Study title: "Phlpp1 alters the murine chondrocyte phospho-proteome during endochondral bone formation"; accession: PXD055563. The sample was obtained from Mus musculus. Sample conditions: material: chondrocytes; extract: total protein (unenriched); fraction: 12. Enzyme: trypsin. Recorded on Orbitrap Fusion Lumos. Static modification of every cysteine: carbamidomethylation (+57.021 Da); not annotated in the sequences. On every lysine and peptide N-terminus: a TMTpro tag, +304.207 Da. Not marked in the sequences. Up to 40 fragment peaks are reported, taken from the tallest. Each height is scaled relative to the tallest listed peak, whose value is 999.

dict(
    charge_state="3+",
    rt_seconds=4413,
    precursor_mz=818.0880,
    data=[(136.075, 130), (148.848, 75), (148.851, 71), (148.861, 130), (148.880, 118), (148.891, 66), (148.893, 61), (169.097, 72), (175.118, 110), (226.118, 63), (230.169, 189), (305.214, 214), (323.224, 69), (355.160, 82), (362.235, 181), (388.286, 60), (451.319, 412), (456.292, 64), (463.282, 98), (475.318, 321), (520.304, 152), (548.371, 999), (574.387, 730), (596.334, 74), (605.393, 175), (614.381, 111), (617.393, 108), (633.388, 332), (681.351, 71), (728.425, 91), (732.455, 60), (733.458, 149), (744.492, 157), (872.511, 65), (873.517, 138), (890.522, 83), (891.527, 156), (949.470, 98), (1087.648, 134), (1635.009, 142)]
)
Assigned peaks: 451.32 is y1 +K; 614.38 is y2 +Y; 728.43 is y3 +N; 362.24 is b1 +G; 475.32 is b2 +L; 574.39 is b3 +V; 226.12 is internal-PAG; 355.16 is internal-PAGE; 136.08 is imm Y; 305.21 is whole tag
Call: GLVPAGESSYDTGGENYK
Estimated probability: 90%
Lower-ranked matches: none close
PTMs: only the fixed ones
Formula: C95[13C]14H168N22[15N]4O37
Explained intensity: 35%
Cleavages seen: 6 of 17
Protein: Latent-transforming growth factor beta-binding protein 1 (Ltbp1, Q8CG19)
Residues: 1397-1414
Organism: Mus musculus